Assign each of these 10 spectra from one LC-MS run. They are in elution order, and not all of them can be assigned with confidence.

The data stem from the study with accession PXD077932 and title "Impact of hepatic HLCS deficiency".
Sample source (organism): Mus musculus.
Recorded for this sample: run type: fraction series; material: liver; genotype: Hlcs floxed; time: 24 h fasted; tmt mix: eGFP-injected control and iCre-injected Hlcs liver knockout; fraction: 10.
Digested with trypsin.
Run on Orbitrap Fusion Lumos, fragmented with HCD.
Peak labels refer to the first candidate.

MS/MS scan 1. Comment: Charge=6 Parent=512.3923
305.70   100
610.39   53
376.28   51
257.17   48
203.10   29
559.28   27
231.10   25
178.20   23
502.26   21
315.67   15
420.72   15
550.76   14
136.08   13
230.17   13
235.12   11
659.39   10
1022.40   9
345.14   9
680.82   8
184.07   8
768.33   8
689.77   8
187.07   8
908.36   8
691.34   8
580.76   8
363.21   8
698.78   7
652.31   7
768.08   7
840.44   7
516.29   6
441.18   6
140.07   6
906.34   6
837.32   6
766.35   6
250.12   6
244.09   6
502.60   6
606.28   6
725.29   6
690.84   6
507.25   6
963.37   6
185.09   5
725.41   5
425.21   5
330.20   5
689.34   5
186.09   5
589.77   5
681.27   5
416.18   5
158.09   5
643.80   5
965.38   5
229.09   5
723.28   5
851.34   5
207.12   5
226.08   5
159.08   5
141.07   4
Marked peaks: y1 = 376.28 | y2 2+ = 257.17 | y3 = 610.39 | y3 2+ = 305.70 | y4 = 725.41 | y4 2+ = 363.21 | y5 = 840.44 | y5 2+ = 420.72 | y6 2+ = 502.26 | y7 2+ = 559.28 | y9 2+ = 652.31 | y10 2+ = 680.82 | y13 2+ = 766.35 | b2 = 231.10 | b3 = 345.14 | b4 = 416.18 | b17 2+ = 698.78 | y7-NH3 2+ = 550.76 | y9-NH3 2+ = 643.80 | b17-H2O 2+ = 689.77 | b18-H2O 2+ = 725.29 | a2 = 203.10 | prec 4+ = 768.08 | int NA-CO = 158.09 | int GE-CO = 159.08 | int NA = 186.09 | int GE = 187.07 | int PH-CO = 207.12 | int EN-H2O = 226.08 | int GGGG = 229.09 | int PH = 235.12 | int EN = 244.09 | immonium Y = 136.08 | whole tag = 230.17 | prec 4+ 13C = 768.33
First choice: TENAGDQHGGGGGGGSGAAGGGGGENYDDPHK[+229.1629]
Match confidence: high, 90%
Other candidates: none
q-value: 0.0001
Species: Mus musculus

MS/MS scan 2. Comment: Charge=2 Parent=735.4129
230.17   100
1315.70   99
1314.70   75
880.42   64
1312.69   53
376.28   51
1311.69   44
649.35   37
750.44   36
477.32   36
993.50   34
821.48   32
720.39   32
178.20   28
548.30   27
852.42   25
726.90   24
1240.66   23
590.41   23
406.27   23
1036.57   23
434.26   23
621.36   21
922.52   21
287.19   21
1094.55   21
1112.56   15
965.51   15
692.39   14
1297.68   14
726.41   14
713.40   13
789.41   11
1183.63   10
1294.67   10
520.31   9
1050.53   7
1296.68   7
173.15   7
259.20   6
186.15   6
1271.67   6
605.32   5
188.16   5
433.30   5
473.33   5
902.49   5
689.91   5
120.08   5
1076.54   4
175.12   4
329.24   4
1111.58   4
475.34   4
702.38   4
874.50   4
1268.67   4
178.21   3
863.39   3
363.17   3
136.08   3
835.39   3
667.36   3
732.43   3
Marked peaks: y1 = 376.28 | y2 = 477.32 | y3 = 590.41 | y4 = 750.44 | y5 = 821.48 | y6 = 922.52 | y7 = 1036.57 | y8 = 1183.63 | b1 = 287.19 | b2 = 434.26 | b3 = 548.30 | b4 = 649.35 | b5 = 720.39 | b6 = 880.42 | b7 = 993.50 | b8 = 1094.55 | y4-H2O = 732.43 | b5-H2O = 702.38 | b6-NH3 = 863.39 | b8-H2O = 1076.54 | a1 = 259.20 | a2 = 406.27 | a3 = 520.31 | a4 = 621.36 | a5 = 692.39 | a6 = 852.42 | a7 = 965.51 | prec-H2O 2+ = 726.41 | prec-NH3 2+ = 726.90 | int FNT = 363.17 | immonium F = 120.08 | whole tag = 230.17
First choice: [+229.1629]-GFNTAC[+57.0215]LTK[+229.1629]
Match confidence: very high, 99%
Other candidates: none
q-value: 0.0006
Species: Mus musculus

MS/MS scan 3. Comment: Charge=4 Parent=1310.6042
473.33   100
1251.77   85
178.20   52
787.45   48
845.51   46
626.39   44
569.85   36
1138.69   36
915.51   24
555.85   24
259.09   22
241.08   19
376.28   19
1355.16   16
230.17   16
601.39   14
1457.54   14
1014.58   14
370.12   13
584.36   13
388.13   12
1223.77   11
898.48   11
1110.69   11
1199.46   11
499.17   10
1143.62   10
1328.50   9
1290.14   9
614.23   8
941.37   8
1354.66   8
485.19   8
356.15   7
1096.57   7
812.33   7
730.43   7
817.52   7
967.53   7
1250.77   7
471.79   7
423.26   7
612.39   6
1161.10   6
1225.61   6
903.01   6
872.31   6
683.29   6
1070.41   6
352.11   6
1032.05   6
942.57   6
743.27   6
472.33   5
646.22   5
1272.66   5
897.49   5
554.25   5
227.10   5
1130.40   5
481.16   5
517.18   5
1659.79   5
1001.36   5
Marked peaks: y1 = 376.28 | y2 = 473.33 | y3 = 601.39 | y4 = 730.43 | y5 = 787.45 | y6 = 915.51 | y7 = 1014.58 | y8 = 1143.62 | y9 = 1272.66 | y12 = 1659.79 | b3 = 845.51 | b3 2+ = 423.26 | b4 = 942.57 | b4 2+ = 471.79 | b6 = 1138.69 | b6 2+ = 569.85 | b7 = 1251.77 | b7 2+ = 626.39 | b12 2+ = 903.01 | b13 2+ = 967.53 | b14 2+ = 1032.05 | b15 2+ = 1096.57 | b16 2+ = 1161.10 | b17 2+ = 1225.61 | b18 2+ = 1290.14 | b19 2+ = 1354.66 | y3-NH3 = 584.36 | y6-H2O = 897.49 | y6-NH3 = 898.48 | a3 = 817.52 | a6 = 1110.69 | a7 = 1223.77 | int EP = 227.10 | int EE-H2O = 241.08 | int EE = 259.09 | int EEP = 356.15 | int EEE-H2O = 370.12 | int EEE = 388.13 | int EEEP = 485.19 | int EEEE = 517.18 | int PPTEE = 554.25 | int PEEEE = 614.23 | int PPTEEE = 683.29 | int PEEEEE = 743.27 | whole tag = 230.17 | b19 2+ 13C = 1355.16
First choice: [+229.1629]-EEK[+229.1629]PPVLPPTEEEEEEEEEPEEEEEEEEEEEVQGEQPK[+229.1629] selected as M+1
Match confidence: very high, 99%
Other candidates: none
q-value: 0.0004

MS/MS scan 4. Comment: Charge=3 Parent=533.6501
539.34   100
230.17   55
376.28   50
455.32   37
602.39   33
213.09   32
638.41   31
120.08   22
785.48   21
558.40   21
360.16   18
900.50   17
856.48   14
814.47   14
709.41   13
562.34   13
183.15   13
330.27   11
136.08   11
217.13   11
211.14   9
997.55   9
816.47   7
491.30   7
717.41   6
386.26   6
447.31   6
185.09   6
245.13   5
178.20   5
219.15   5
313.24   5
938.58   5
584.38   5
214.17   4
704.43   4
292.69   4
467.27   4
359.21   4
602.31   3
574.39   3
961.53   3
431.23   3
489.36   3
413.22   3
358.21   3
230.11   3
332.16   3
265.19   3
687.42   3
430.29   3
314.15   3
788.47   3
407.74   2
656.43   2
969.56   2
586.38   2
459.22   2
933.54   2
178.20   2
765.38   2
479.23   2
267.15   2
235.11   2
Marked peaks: y1 = 376.28 | y2 = 539.34 | y3 = 638.41 | y4 = 785.48 | y5 = 900.50 | y6 = 997.55 | b2 = 455.32 | b3 = 602.39 | b5 = 814.47 | b5 2+ = 407.74 | b6 = 961.53 | b3-H2O = 584.38 | b3-H2O 2+ = 292.69 | a1 = 330.27 | a3 = 574.39 | a6 = 933.54 | int PD-CO = 185.09 | int PD = 213.09 | int PF-CO = 217.13 | int PF = 245.13 | int FPD = 360.16 | int PDFV = 459.22 | immonium F = 120.08 | immonium Y = 136.08 | whole tag = 230.17
First choice: K[+229.1629]PFPDFVYK[+229.1629]
Match confidence: high, 95%
Other candidates: none
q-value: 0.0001
Species: Mus musculus

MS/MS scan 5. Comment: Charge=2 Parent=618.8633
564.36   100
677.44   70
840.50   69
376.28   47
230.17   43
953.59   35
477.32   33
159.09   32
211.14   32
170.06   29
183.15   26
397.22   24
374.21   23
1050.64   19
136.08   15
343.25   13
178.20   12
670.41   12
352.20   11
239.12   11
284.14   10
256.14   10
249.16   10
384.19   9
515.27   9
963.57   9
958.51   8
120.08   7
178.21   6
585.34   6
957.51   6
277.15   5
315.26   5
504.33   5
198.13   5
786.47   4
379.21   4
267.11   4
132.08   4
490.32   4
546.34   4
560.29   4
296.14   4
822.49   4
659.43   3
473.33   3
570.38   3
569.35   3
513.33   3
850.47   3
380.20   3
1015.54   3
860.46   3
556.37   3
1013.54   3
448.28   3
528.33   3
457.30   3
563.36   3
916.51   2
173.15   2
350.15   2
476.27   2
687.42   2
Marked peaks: y1 = 376.28 | y2 = 477.32 | y3 = 564.36 | y4 = 677.44 | y5 = 840.50 | y6 = 953.59 | y7 = 1050.64 | b2 = 284.14 | b3 = 397.22 | b4 = 560.29 | y3-H2O = 546.34 | y4-H2O = 659.43 | y5-H2O = 822.49 | b3-H2O = 379.21 | a2 = 256.14 | int PL-CO = 183.15 | int PL = 211.14 | int LY-CO = 249.16 | int LY = 277.15 | int PLY = 374.21 | immonium Y = 136.08 | immonium W = 159.09 | whole tag = 230.17
First choice: WPLYLSTK[+229.1629]
Match confidence: very high, 99%
Other candidates: none
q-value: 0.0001

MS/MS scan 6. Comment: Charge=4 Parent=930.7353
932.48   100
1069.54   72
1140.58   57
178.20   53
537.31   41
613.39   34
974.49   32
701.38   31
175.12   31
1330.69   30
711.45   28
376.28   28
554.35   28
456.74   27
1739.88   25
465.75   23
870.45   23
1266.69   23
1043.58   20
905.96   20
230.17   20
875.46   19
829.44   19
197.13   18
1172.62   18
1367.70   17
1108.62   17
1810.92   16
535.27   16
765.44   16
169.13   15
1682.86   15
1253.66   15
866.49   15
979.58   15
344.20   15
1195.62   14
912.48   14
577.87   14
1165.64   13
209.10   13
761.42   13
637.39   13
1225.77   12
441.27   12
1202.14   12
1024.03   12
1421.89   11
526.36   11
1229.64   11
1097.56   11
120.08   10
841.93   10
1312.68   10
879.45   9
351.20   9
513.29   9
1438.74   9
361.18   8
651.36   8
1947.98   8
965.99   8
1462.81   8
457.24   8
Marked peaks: y1 = 175.12 | y3 = 361.18 | y7 = 761.42 | y8 = 875.46 | y9 = 932.48 | y10 = 1069.54 | y10 2+ = 535.27 | y11 = 1140.58 | y12 = 1253.66 | y13 = 1367.70 | y14 = 1438.74 | y16 = 1682.86 | y16 2+ = 841.93 | y17 = 1739.88 | y17 2+ = 870.45 | y18 = 1810.92 | y18 2+ = 905.96 | y19 = 1947.98 | y19 2+ = 974.49 | y20 2+ = 1024.03 | y21 2+ = 1097.56 | y23 2+ = 1195.62 | b2 = 441.27 | b3 = 554.35 | b4 = 701.38 | b5 = 829.44 | b7 = 1043.58 | b8 = 1172.62 | b9 = 1229.64 | b10 = 1330.69 | y4-NH3 = 457.24 | y19-NH3 2+ = 965.99 | b4-CH4SO = 637.39 | b5-CH4SO = 765.44 | b6-CH4SO = 866.49 | b6-H2O = 912.48 | b7-CH4SO = 979.58 | b8-CH4SO = 1108.62 | b9-CH4SO = 1165.64 | b10-CH4SO = 1266.69 | b10-H2O = 1312.68 | b12-CH4SO = 1462.81 | a3 = 526.36 | int PV-CO = 169.13 | int PV = 197.13 | int HA = 209.10 | int PVF = 344.20 | int PVFVHA = 651.36 | immonium F = 120.08 | whole tag = 230.17
First choice: [+229.1629]-PNLM[+15.9949]QTLEGTPVFVHAGPFANIAHGNSSIIADR
Match confidence: very high, 99%
Other candidates: none
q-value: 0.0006
Species: Mus musculus

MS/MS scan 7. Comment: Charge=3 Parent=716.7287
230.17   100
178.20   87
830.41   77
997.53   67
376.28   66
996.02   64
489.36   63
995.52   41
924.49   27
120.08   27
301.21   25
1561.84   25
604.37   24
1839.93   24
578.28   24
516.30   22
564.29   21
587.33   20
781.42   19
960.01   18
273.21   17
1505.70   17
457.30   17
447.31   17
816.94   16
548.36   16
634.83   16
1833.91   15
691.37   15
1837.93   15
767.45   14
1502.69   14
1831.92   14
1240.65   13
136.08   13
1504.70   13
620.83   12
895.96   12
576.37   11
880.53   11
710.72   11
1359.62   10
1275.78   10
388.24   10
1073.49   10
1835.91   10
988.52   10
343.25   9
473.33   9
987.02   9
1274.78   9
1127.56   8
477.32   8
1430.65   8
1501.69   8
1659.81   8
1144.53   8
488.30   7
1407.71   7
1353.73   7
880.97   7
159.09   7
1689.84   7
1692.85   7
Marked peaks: none made
First choice: unidentified

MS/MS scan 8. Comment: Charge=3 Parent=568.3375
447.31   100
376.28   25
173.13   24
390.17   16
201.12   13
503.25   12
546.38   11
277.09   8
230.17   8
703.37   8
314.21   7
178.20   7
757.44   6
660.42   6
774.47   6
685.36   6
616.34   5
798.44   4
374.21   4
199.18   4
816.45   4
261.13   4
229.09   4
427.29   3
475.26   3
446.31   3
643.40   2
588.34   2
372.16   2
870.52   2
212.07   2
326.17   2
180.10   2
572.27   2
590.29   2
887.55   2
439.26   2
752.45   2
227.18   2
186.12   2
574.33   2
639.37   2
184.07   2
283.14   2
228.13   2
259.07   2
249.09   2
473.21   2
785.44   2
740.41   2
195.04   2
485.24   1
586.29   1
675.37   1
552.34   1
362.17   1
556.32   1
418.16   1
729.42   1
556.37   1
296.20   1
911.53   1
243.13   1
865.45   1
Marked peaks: y1 = 376.28 | y2 = 447.31 | y3 = 546.38 | y4 = 660.42 | y5 = 774.47 | y6 = 887.55 | b2 = 201.12 | b3 = 314.21 | b4 = 427.29 | b5 = 574.33 | b6 = 703.37 | b7 = 816.45 | y4-NH3 = 643.40 | y5-NH3 = 757.44 | y6-NH3 = 870.52 | b3-H2O = 296.20 | b5-H2O = 556.32 | b6-CH4SO = 639.37 | b6-H2O = 685.36 | b7-CH4SO = 752.45 | b7-H2O = 798.44 | b8-H2O = 911.53 | a2 = 173.13 | a6 = 675.37 | int LI-CO = 199.18 | int LI = 227.18 | int IN = 228.13 | int NN = 229.09 | int EL = 243.13 | int M[+15.9949]E-CO = 249.09 | int M[+15.9949]E-H2O = 259.07 | int IM[+15.9949] = 261.13 | int M[+15.9949]E = 277.09 | int IM[+15.9949]E-H2O = 372.16 | int LIM[+15.9949] = 374.21 | int IM[+15.9949]E = 390.17 | int LIM[+15.9949]E = 503.25 | whole tag = 230.17
First choice: TVLIM[+15.9949]ELINNVAK[+229.1629]
Match confidence: very high, 99%
Other candidates: none
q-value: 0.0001
Species: Mus musculus

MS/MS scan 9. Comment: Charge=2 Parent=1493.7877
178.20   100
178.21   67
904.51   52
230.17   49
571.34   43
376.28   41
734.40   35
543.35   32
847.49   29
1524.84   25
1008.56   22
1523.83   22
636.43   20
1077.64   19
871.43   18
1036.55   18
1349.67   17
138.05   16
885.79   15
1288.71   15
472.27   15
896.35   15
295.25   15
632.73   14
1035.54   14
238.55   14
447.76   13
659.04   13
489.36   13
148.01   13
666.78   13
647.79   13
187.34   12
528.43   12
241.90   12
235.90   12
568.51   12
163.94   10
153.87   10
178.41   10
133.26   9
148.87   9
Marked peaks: y1 = 376.28 | y2 = 489.36 | y3 = 636.43 | y8 = 1077.64 | y12 = 1523.83 | b3 = 472.27 | b4 = 571.34 | b5 = 734.40 | b6 = 847.49 | b7 = 904.51 | b8 = 1035.54 | b11 = 1349.67 | a4 = 543.35 | whole tag = 230.17 | b8 13C = 1036.55 | y12 13C = 1524.84
First choice: [+229.1629]-GQGVYLGMPGC[+57.0215]LPAYDALAGEFIK[+229.1629] selected as M+1
Match confidence: very high, 99%
Other candidates: none
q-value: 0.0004
Species: Mus musculus

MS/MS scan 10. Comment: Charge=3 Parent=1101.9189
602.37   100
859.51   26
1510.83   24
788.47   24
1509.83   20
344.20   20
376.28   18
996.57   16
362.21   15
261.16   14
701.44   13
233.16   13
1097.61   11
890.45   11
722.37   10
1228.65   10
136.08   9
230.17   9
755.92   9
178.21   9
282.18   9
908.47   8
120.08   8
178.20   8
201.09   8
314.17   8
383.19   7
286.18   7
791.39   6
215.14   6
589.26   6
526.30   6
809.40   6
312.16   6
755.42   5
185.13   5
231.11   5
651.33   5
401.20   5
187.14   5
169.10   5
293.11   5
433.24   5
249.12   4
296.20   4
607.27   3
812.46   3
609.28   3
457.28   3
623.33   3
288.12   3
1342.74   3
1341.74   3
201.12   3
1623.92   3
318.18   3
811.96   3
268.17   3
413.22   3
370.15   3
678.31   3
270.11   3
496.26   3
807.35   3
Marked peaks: y1 = 376.28 | y3 = 602.37 | y4 = 701.44 | y5 = 788.47 | y6 = 859.51 | y7 = 996.57 | y8 = 1097.61 | y9 = 1228.65 | y10 = 1341.74 | y12 = 1509.83 | y12 2+ = 755.42 | y13 2+ = 811.96 | b2 = 261.16 | b3 = 362.21 | b3-H2O = 344.20 | b4-H2O = 457.28 | a2 = 233.16 | int PA = 169.10 | int LA = 185.13 | int TL-CO = 187.14 | int AE = 201.09 | int SL = 201.12 | int TL = 215.14 | int FT-H2O = 231.11 | int FT = 249.12 | int TLA-H2O = 268.17 | int AES-H2O = 270.11 | int LPA = 282.18 | int TLA = 286.18 | int AES = 288.12 | int YE = 293.11 | int LAE = 314.17 | int MTH = 370.15 | int LAES = 401.20 | int PAIM = 413.22 | int FTLA = 433.24 | int PAIMTH = 651.33 | immonium F = 120.08 | immonium Y = 136.08 | whole tag = 230.17 | y12 2+ 13C = 755.92 | y13 2+ 13C = 812.46 | y10 13C = 1342.74 | y12 13C = 1510.83
First choice: LFTLAESLGGYESLAELPAIMTHASVPEK[+229.1629]
Match confidence: high, 90%
Other candidates: none
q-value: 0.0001
Species: Mus musculus